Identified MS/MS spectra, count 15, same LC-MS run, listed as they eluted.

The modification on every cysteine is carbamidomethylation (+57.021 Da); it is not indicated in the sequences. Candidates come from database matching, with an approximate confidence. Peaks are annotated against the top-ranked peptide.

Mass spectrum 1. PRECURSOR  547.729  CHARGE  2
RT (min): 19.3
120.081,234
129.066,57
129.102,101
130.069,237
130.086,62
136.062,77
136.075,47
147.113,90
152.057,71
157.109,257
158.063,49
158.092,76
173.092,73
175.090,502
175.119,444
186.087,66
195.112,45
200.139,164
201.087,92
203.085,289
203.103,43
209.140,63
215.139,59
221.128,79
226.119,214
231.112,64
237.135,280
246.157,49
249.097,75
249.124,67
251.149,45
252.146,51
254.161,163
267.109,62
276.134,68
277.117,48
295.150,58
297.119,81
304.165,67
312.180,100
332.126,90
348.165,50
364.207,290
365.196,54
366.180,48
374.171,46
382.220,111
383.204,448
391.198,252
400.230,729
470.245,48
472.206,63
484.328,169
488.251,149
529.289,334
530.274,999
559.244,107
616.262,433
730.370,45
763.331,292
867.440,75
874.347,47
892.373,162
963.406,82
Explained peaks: 175.119 (y1 +R), 312.180 (y2 +H), 472.206 (y3 +C), 559.244 (y4 +S), 616.262 (y5 +G), 763.331 (y6 +F), 892.373 (y7 +E), 963.406 (y8 +A), 203.085 (b2 +MA), 332.126 (b3 +E), 157.109 (y1-H2O), 158.092 (y1-NH3), 295.150 (y2-NH3), 175.090 (a2), 120.081 (Imm-F)
Proposed peptide: MAEFGSCHR
Confidence: very high

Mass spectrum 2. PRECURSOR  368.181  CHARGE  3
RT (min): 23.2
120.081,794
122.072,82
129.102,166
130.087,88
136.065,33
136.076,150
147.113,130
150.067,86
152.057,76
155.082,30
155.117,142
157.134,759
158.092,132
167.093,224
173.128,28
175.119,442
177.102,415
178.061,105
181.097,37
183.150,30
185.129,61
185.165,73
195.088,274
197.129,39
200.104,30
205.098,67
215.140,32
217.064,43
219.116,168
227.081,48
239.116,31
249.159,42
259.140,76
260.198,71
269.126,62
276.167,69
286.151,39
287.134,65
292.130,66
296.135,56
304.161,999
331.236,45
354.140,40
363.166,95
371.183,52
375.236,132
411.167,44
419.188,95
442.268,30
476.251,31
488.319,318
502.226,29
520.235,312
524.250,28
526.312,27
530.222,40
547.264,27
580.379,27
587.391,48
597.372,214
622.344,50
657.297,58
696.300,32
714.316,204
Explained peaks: 175.119 (y1 +R), 304.161 (y2 +E), 419.188 (y3 +D), 520.235 (y4 +T), 657.297 (y5 +H), 714.316 (y6 +G), 185.129 (b2 +AI), 158.092 (y1-NH3), 286.151 (y2-H2O), 287.134 (y2-NH3), 502.226 (y4-H2O), 696.300 (y6-H2O), 157.134 (a2), 167.093 (internal-GH-CO), 177.102 (internal-GF-CO), 195.088 (internal-GH), 205.098 (internal-GF), 296.135 (internal-GHT), 354.140 (internal-HTD), 120.081 (Imm-F)
Proposed peptide: AIGFGHTDER
Confidence: very high

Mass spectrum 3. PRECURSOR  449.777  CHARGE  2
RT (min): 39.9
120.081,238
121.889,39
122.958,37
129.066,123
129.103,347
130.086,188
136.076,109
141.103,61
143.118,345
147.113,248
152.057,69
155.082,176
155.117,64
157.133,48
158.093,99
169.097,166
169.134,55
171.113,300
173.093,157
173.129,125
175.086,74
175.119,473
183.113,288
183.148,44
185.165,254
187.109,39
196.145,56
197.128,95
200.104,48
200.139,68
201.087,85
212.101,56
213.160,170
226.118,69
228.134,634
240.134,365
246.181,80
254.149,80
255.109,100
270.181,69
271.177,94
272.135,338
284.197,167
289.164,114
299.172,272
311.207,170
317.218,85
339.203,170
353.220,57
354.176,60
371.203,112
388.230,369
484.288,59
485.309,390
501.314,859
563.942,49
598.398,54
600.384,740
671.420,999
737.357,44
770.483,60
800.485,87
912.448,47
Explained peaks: 175.119 (y1 +R), 289.164 (y2 +N), 388.230 (y3 +V), 501.314 (y4 +L), 600.384 (y5 +V), 671.420 (y6 +A), 770.483 (y7 +V), 129.066 (b2 +GA), 228.134 (b3 +V), 299.172 (b4 +A), 158.093 (y1-NH3), 272.135 (y2-NH3), 371.203 (y3-NH3), 484.288 (y4-NH3), 200.139 (a3), 271.177 (a4), 143.118 (internal-AV-CO), 171.113 (internal-AV), 185.165 (internal-VL-CO), 213.160 (internal-VL), 270.181 (internal-VAV), 284.197 (internal-AVL)
Proposed peptide: GAVAVLVNR
Confidence: very high

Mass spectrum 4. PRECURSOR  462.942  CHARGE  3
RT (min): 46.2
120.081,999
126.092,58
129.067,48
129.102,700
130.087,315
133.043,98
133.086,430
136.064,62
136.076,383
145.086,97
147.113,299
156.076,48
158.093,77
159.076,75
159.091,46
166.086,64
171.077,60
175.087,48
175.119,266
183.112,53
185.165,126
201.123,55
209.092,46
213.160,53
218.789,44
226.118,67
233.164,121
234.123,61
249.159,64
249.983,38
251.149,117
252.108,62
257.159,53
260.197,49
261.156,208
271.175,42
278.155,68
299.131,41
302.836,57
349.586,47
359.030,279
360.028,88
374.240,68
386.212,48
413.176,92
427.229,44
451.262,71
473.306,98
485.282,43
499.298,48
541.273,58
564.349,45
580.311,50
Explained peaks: 147.113 (y1 +K), 260.197 (y2 +I), 374.240 (y3 +N), 261.156 (y4²⁺ +F), 129.102 (y1-H2O), 130.087 (y1-NH3), 427.229 (internal-NKSP), 120.081 (Imm-F)
Proposed peptide: KTINKSPPFNIK
Confidence: high

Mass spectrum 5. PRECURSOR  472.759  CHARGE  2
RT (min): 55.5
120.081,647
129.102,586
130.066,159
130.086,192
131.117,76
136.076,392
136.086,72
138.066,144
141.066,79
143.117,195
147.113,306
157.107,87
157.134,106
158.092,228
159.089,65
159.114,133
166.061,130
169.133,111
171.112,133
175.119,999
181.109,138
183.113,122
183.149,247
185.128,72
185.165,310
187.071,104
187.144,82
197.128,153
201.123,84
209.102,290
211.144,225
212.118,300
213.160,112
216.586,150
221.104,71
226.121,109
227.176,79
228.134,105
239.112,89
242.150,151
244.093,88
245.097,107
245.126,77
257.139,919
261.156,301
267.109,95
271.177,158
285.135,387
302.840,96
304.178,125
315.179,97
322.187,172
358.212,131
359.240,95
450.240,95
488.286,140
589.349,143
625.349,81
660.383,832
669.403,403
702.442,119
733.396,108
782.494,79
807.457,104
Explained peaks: 175.119 (y1 +R), 450.240 (y4 +FAG), 660.383 (y6 +PL), 807.457 (y7 +F), 285.135 (b2 +HF), 157.107 (y1-H2O), 158.092 (y1-NH3), 257.139 (a2), 358.212 (internal-FPL), 120.081 (Imm-F)
Proposed peptide: HFPLFAGR
Confidence: high

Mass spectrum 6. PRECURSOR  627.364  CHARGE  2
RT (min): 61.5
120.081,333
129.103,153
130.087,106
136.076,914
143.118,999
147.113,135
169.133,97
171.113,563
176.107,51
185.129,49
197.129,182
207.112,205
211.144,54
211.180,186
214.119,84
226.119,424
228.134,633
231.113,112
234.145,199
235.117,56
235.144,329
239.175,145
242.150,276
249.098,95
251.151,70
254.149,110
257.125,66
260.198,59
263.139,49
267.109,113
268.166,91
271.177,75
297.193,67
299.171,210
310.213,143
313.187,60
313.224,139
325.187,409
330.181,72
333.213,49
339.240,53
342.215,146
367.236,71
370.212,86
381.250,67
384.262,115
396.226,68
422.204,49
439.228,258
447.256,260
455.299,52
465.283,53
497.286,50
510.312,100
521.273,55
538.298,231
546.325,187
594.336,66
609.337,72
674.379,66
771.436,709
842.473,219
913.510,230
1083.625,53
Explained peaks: 147.113 (y1 +K), 234.145 (y2 +S), 333.213 (y3 +V), 447.256 (y4 +N), 546.325 (y5 +V), 674.379 (y6 +Q), 771.436 (y7 +P), 842.473 (y8 +A), 913.510 (y9 +A), 1083.625 (y11 +GL), 171.113 (b2 +GI), 228.134 (b3 +G), 129.103 (y1-H2O), 130.087 (y1-NH3), 465.283 (b6-H2O), 143.118 (a2), 242.150 (internal-GLA), 313.187 (internal-VNV), 325.187 (internal-PQV), 396.226 (internal-APQV), 439.228 (internal-PQVN), 538.298 (internal-PQVNV)
Proposed peptide: GIGLAAPQVNVSK
Confidence: very high

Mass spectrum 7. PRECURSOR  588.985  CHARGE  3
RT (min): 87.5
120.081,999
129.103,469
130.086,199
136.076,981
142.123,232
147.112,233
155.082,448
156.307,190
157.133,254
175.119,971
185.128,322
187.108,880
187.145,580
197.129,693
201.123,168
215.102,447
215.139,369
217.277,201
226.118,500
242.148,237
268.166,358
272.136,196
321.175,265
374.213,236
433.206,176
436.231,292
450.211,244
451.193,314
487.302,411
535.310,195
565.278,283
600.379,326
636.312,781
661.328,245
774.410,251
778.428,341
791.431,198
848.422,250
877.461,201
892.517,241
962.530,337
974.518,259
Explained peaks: 175.119 (y1 +R), 436.231 (y3 +FN), 636.312 (y5 +AE), 877.461 (y8 +GAI), 974.518 (y9 +P), 565.278 (b5), 791.431 (b7 +LL), 272.136 (y2-NH3), 450.211 (b4-H2O), 451.193 (b4-NH3), 661.328 (b6-NH3), 774.410 (b7-NH3), 226.118 (internal-PGA), 242.148 (internal-GAI), 268.166 (internal-LPG), 120.081 (Imm-F)
Proposed peptide: QTTHPLLPGAIAEFNR
Confidence: high

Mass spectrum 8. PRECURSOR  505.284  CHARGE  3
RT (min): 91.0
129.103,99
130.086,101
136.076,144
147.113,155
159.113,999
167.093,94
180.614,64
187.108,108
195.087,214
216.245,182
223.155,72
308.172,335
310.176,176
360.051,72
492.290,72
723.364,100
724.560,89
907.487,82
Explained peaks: 147.113 (y1 +K), 310.176 (y2 +Y), 723.364 (y6), 907.487 (y8 +AL), 187.108 (b2 +SV), 129.103 (y1-H2O), 130.086 (y1-NH3), 159.113 (a2), 167.093 (internal-GH-CO), 195.087 (internal-GH), 308.172 (internal-IGH), 136.076 (Imm-Y)
Proposed peptide: SVIGHLALGNLEYK
Confidence: high

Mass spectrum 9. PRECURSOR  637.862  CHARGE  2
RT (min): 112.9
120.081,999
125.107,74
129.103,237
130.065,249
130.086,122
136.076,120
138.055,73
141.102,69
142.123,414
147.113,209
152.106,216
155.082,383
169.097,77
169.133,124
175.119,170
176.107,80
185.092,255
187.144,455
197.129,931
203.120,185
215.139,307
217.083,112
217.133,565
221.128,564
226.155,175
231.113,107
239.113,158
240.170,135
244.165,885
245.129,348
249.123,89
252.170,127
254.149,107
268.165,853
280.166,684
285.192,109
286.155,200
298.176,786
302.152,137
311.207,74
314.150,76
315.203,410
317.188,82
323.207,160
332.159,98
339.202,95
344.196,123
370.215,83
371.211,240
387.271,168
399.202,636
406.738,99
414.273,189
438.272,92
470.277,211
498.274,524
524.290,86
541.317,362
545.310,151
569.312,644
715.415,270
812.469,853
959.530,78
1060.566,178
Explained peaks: 147.113 (y1 +K), 244.165 (y2 +P), 315.203 (y3 +A), 414.273 (y4 +V), 545.310 (y5 +M), 715.415 (y7 +GL), 812.469 (y8 +P), 406.738 (y8²⁺), 959.530 (y9 +F), 215.139 (b2 +LT), 129.103 (y1-H2O), 130.086 (y1-NH3), 226.155 (y2-H2O), 197.129 (b2-H2O), 298.176 (b3-H2O), 187.144 (a2), 268.165 (internal-PGL), 302.152 (internal-FPG), 399.202 (internal-PGLM), 498.274 (internal-PGLMV), 569.312 (internal-PGLMVA), 120.081 (Imm-F)
Proposed peptide: LTTFPGLMVAPK
Confidence: very high

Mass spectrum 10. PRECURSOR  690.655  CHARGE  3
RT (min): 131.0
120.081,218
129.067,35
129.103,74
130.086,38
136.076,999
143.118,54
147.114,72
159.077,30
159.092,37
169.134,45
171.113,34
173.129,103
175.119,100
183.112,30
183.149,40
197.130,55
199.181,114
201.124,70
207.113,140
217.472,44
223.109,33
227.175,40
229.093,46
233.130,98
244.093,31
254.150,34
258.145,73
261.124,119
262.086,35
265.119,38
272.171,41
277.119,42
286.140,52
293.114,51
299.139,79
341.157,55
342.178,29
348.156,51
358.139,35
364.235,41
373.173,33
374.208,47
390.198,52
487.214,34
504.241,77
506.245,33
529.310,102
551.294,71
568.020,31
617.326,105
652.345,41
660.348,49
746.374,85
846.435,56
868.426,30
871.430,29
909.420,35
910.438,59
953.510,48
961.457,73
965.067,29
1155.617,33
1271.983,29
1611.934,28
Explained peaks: 147.114 (y1 +K), 390.198 (y3 +NE), 504.241 (y4 +N), 617.326 (y5 +I), 746.374 (y6 +E), 909.420 (y7 +Y), 201.124 (b2 +IS), 129.103 (y1-H2O), 130.086 (y1-NH3), 258.145 (y2-H2O), 373.173 (y3-NH3), 487.214 (y4-NH3), 183.112 (b2-H2O), 173.129 (a2), 342.178 (internal-INN), 348.156 (internal-SPY), 358.139 (internal-NNE), 374.208 (internal-PYL), 136.076 (Imm-Y)
Proposed peptide: ISPYLCTYYYEINNEK
Confidence: high

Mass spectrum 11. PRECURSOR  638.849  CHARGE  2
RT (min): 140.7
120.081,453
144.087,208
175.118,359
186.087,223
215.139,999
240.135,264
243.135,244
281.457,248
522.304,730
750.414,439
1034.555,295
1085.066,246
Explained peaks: 175.118 (y1 +R), 522.304 (y4 +LSF), 750.414 (y6 +LD), 1034.555 (y9 +ANV), 243.135 (b2 +EI), 215.139 (a2), 186.087 (internal-AN), 120.081 (Imm-F)
Proposed peptide: EIANVLDLSFR
Confidence: high

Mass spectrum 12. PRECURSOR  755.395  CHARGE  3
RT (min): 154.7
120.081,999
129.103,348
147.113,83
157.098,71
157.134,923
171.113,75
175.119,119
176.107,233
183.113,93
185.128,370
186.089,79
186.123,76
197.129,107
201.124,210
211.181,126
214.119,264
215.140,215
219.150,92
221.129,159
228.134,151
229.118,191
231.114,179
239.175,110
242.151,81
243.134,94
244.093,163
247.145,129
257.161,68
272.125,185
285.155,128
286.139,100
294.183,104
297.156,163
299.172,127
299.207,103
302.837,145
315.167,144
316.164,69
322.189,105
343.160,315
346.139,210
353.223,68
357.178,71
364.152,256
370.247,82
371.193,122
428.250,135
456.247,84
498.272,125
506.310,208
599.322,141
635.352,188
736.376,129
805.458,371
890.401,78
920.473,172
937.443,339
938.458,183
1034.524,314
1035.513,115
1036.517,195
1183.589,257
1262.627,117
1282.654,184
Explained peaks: 147.113 (y1 +K), 294.183 (y2 +F), 221.129 (y3²⁺ +F), 498.272 (y4 +G), 599.322 (y5 +T), 736.376 (y6 +H), 937.443 (y8 +SN), 1036.517 (y9 +V), 1183.589 (y10 +F), 1282.654 (y11 +V), 185.128 (b2 +AL), 242.151 (b3 +G), 299.172 (b4 +G), 129.103 (y1-H2O), 157.134 (a2), 214.119 (internal-GGV), 228.134 (internal-LGG), 244.093 (internal-ADG), 272.125 (internal-DGV), 286.139 (internal-GVE), 343.160 (internal-GGVE), 357.178 (internal-LADG), 371.193 (internal-DGVV), 120.081 (Imm-F)
Proposed peptide: ALGGVELADGVVFVSNHTGFFK
Confidence: very high

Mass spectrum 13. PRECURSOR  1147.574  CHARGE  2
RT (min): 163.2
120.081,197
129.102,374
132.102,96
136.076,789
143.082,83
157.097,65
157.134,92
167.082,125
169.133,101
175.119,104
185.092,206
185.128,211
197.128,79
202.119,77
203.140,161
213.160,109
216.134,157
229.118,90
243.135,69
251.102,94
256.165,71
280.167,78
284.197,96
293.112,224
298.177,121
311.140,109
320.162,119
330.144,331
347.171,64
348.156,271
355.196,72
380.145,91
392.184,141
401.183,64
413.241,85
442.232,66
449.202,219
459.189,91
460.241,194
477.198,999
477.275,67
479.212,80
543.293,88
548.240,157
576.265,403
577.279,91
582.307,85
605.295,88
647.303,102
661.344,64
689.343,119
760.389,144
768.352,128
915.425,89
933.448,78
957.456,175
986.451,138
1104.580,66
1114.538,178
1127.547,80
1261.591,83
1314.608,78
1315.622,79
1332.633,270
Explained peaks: 132.102 (y1 +L), 203.140 (y2 +A), 347.171 (b3 +MSK), 543.293 (b5 +PV), 1114.538 (b10), 1261.591 (b11 +F), 1332.633 (b12 +A), 185.128 (y2-H2O), 256.165 (y3-H2O), 330.144 (b3-NH3), 933.448 (b9-H2O), 1314.608 (b12-H2O), 1315.622 (b12-NH3), 280.167 (internal-PVT-H2O), 284.197 (internal-VLA), 298.177 (internal-PVT), 348.156 (internal-PSY), 355.196 (internal-PVTG), 380.145 (internal-SYE), 392.184 (internal-YEV), 413.241 (internal-EVLA), 442.232 (internal-PVTGS), 477.198 (internal-PSYE), 479.212 (internal-SYEV), 576.265 (internal-PSYEV), 605.295 (internal-PVTGSY), 120.081 (Imm-F), 136.076 (Imm-Y)
Proposed peptide: MSKPVTGSYYFAPSYEVLAAL
Confidence: high

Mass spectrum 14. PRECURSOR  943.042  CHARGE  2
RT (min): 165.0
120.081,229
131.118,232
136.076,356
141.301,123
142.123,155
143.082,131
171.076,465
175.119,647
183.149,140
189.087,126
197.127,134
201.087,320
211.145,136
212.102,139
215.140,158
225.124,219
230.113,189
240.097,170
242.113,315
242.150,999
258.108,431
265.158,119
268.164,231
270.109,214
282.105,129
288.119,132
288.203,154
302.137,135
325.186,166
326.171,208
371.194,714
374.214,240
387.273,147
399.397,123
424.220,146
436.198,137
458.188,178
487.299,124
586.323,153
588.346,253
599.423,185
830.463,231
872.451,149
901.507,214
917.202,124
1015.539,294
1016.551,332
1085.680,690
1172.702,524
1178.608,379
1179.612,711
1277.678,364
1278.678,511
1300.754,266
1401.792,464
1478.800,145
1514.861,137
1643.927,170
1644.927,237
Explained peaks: 175.119 (y1 +R), 288.203 (y2 +L), 387.273 (y3 +V), 599.423 (y5 +VI), 1085.680 (y9), 1172.702 (y10 +S), 1300.754 (y11 +Q), 1401.792 (y12 +T), 1643.927 (y14 +EL), 242.150 (b2 +IQ), 371.194 (b3 +E), 225.124 (b2-NH3), 586.323 (internal-PLFEV), 120.081 (Imm-F), 1644.927 (y14 isotope)
Proposed peptide: IQELTQSPLFEVIVLR
Confidence: very high

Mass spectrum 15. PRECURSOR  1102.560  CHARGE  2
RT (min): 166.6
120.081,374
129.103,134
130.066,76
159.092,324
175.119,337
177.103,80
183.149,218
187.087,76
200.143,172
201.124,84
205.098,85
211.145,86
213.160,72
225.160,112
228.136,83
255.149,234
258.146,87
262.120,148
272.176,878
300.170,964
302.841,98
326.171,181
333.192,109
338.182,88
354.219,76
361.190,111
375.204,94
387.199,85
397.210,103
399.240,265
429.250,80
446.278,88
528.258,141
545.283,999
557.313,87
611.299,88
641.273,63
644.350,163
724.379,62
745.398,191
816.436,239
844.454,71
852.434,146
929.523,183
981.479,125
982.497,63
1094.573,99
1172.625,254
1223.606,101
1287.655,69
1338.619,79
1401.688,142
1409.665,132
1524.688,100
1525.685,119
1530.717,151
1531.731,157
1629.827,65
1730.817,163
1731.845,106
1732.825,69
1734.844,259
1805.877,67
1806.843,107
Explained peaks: 175.119 (y1 +R), 338.182 (y2 +Y), 611.299 (y4 +CI), 724.379 (y5 +L), 852.434 (y6 +Q), 981.479 (y7 +E), 1094.573 (y8 +I), 1223.606 (y9 +E), 1338.619 (y10 +D), 1409.665 (y11 +A), 1524.688 (y12 +D), 1734.844 (y14 +PI), 1805.877 (y15 +A), 300.170 (b2 +WL), 399.240 (b3 +V), 272.176 (a2), 326.171 (internal-PID), 397.210 (internal-APID), 641.273 (internal-PIDADE), 159.092 (Imm-W), 1525.685 (y12 isotope)
Proposed peptide: WLVAPIDADEIEQLCIYR
Confidence: very high
Probably co-isolated: LGFGVTVENDGWLATVPSWR, 2+, precursor 1102.56. Ions: 375.204 (b4), 545.283 (y4), 644.350 (y5), 745.398 (y6), 816.436 (y7), 929.523 (y8), 1172.625 (y10), 1287.655 (y11), 1401.688 (y12)

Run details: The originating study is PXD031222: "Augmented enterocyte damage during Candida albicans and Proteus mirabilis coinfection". Organisms in this study: Candida albicans and Proteus mirabilis HI4320. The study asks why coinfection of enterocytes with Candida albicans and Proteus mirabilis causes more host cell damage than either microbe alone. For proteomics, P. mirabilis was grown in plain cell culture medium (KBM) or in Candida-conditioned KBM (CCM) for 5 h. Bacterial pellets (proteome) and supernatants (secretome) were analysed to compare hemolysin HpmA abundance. Proteolysis: trypsin. The data come from Q Exactive HF.